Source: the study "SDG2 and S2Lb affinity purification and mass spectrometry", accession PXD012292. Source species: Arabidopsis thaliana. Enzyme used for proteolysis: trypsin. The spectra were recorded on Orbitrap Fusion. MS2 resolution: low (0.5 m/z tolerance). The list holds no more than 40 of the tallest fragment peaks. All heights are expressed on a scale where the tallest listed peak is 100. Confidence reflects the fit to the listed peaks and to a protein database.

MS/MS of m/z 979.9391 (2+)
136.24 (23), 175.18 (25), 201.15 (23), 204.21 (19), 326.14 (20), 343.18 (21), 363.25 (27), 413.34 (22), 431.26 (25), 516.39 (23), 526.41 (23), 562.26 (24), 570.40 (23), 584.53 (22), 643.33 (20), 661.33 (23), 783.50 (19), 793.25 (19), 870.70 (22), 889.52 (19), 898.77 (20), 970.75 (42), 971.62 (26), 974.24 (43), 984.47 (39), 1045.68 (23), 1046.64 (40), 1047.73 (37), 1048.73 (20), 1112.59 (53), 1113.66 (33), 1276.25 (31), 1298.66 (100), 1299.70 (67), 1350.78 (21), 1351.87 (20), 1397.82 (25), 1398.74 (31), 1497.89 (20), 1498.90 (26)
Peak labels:
y1 +R: 175.18
y3 +ST: 363.25
y4 +Y: 526.41
y6 +WA: 783.50
y8 +NS: 984.47
y9 +Q: 1112.59
y10 +W: 1298.66
y11 +V: 1397.82
b2 +AE: 201.15
b4 +TE: 431.26
b5 +M: 562.26
b6 +V: 661.33
b4-H2O: 413.34
b6-H2O: 643.33
p-H2O(2+): 970.75
immonium Y: 136.24
y9+i: 1113.66
y10+i: 1299.70
Proposed peptides:
* AETEMVWQNSWAYSTR, probability 99%
Explained intensity: 53% | Order not shown by the fragments: A1-E2, T3-E4, N9-S10, W11-A12, S14-T15